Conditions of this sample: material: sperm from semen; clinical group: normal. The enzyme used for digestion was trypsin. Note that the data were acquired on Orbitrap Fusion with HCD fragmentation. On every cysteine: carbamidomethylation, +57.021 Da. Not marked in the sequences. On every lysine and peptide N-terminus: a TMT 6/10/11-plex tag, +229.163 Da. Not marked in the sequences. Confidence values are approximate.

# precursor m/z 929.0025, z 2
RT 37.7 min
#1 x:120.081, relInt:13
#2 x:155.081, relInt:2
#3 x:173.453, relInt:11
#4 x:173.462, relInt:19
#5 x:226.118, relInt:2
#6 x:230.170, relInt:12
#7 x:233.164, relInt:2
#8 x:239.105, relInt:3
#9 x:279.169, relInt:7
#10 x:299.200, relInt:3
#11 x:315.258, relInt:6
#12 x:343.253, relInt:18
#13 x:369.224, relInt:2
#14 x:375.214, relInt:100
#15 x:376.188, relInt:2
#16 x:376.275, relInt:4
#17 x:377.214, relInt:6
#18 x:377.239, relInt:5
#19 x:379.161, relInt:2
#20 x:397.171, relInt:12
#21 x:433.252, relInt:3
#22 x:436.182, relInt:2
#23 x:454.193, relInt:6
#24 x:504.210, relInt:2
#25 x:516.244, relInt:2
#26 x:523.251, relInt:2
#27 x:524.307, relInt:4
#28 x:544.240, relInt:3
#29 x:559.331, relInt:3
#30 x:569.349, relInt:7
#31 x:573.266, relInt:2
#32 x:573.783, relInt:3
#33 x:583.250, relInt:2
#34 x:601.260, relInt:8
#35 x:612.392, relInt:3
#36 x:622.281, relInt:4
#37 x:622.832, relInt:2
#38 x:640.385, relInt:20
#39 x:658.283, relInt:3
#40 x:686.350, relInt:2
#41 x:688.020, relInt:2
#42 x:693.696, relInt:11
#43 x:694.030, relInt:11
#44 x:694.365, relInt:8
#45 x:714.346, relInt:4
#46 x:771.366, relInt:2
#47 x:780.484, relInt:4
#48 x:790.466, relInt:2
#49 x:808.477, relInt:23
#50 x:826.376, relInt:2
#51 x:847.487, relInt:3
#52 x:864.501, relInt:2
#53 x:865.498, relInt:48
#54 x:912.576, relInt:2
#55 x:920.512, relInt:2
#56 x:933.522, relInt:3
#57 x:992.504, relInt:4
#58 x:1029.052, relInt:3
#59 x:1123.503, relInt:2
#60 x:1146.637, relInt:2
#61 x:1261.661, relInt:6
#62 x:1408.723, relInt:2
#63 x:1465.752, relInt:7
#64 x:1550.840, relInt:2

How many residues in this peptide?
16 amino acid residues.

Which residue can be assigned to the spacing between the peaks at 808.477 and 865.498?
The separation is 57.021, consistent with glycine (G) at residue mass 57.021.

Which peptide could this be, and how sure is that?
IPEAPAGPPSDFGLFL (0.99)

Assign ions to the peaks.
120.08 [immonium F]; 226.12 [internal PAG]; 230.17 [intact tag]; 279.17 [y2]; 315.26 [a1]; 343.25 [b1]; 397.17 [internal PPSD]; 504.21 [internal PSDFG]; 523.25 [internal PEAPAG]; 544.24 [internal PPSDF]; 569.35 [b3]; 601.26 [internal PPSDFG]; 612.39 [a4]; 640.39 [b4]; 780.48 [a6]; 790.47 [b6-H2O]; 808.48 [b6]; 847.49 [b7-H2O]; 865.50 [b7]; 992.50 [y9]; 1146.64 [b10]; 1261.66 [b11]; 1408.72 [b12]; 1465.75 [b13]

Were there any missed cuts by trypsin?
Missed cleavages: none.

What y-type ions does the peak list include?
y2 and y9.